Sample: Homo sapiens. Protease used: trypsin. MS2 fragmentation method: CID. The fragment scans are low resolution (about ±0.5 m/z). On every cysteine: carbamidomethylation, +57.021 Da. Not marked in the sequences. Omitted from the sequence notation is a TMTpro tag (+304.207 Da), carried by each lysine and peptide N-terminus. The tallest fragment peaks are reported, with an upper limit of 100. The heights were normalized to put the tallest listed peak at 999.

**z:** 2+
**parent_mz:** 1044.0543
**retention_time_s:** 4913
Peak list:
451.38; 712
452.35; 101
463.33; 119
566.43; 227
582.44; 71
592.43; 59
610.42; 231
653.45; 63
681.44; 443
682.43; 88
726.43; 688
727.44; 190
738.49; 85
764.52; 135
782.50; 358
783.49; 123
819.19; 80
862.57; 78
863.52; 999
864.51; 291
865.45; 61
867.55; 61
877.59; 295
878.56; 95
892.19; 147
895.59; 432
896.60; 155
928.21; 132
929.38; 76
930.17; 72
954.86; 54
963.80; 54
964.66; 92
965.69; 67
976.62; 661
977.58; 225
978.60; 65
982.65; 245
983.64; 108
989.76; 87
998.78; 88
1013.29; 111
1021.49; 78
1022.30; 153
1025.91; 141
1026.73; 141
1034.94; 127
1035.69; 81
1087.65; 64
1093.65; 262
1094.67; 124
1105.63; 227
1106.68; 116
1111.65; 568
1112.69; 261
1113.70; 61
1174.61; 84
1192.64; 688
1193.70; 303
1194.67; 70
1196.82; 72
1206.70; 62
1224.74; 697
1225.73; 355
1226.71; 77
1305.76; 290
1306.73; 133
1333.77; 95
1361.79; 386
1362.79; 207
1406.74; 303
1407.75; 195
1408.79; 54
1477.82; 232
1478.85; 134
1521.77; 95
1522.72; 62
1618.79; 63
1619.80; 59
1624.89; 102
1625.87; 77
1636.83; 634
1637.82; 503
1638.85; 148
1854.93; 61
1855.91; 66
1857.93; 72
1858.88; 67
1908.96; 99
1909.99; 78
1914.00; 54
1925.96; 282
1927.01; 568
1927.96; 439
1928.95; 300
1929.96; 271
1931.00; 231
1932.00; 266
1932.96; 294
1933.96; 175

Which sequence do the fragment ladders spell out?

Precursor record: m/z 1044.0543 | charge 2+ | neutral mass 2086.094 Da.

y ions, from the C-terminus, starting at water plus a proton (19.018):
y1 451.38: +432.36 = K(+304.21)
y2 566.43: +115.05 = D
y3 726.43: +160.00 = C(+57.02)
y4 863.52: +137.09 = H
y5 976.62: +113.10 = L/I
y6 1105.63: +129.01 = E
y7 1192.64: +87.01 = S
y8 1305.76: +113.12 = L/I
y9 1406.74: +100.98 = T
y10 1477.82: +71.08 = A
y11 1624.89: +147.07 = F
Remainder from the last y ion to MH+: 462.21 = tentatively A + S, or G + T, after taking off the terminal +304.21, order unknown

The b ions, taken from the N-terminus, build up from a proton (1.007):
b2 463.33: +462.32 = tentatively A + S, or G + T, after taking off the terminal +304.21, order unknown
b3 610.42: +147.09 = F
b4 681.44: +71.02 = A
b5 782.50: +101.06 = T
b6 895.59: +113.09 = L/I
b7 982.65: +87.06 = S
b8 1111.65: +129.00 = E
b9 1224.74: +113.09 = L/I
b10 1361.79: +137.05 = H
b11 1521.77: +159.98 = C(+57.02)
b12 1636.83: +115.06 = D
Going from the last b ion to the whole peptide (MH+ minus water): 432.26 = K(+304.21)

Sequence with mass gaps: [462.32 Da]FATLSELHCDK. I and L are not distinguished.

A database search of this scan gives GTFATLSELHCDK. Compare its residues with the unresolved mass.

[TMTpro]-GT accounts for the 462.32 gap (calc. 462.276).
The peptide's calculated mass is 2086.101 Da.

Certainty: 0.99
Peak identities:
| m/z | ion |
|---|---|
| 451.38 | y1 +K |
| 566.43 | y2 +D |
| 726.43 | y3 +C |
| 863.52 | y4 +H |
| 976.62 | y5 +L |
| 1105.63 | y6 +E |
| 1192.64 | y7 +S |
| 1305.76 | y8 +L |
| 1406.74 | y9 +T |
| 1477.82 | y10 +A |
| 1624.89 | y11 +F |
| 463.33 | b2 +GT |
| 610.42 | b3 +F |
| 681.44 | b4 +A |
| 782.50 | b5 +T |
| 895.59 | b6 +L |
| 982.65 | b7 +S |
| 1111.65 | b8 +E |
| 1224.74 | b9 +L |
| 1361.79 | b10 +H |
| 1521.77 | b11 +C |
| 1636.83 | b12 +D |
| 1087.65 | y6-H2O |
| 1174.61 | y7-H2O |
| 592.43 | b3-H2O |
| 764.52 | b5-H2O |
| 877.59 | b6-H2O |
| 964.66 | b7-H2O |
| 1093.65 | b8-H2O |
| 1206.70 | b9-H2O |
| 1618.79 | b12-H2O |
| 582.44 | a3 |
| 867.55 | a6 |
| 1196.82 | a9 |
| 1333.77 | a10 |
| 1034.94 | precursor-H2O++ |
| 452.35 | y1 isotope |
| 682.43 | b4 isotope |
| 727.44 | y3 isotope |
| 783.49 | b5 isotope |
| 864.51 | y4 isotope |
| 878.56 | b6-H2O isotope |
| 896.60 | b6 isotope |
| 965.69 | b7-H2O isotope |
| 977.58 | y5 isotope |
| 983.64 | b7 isotope |
| 1094.67 | b8-H2O isotope |
| 1106.68 | y6 isotope |
| 1112.69 | b8 isotope |
| 1193.70 | y7 isotope |
| 1225.73 | b9 isotope |
| 1306.73 | y8 isotope |
| 1362.79 | b10 isotope |
| 1407.75 | y9 isotope |
| 1478.85 | y10 isotope |
| 1522.72 | b11 isotope |
| 1619.80 | b12-H2O isotope |
| 1625.87 | y11 isotope |
| 1637.82 | b12 isotope |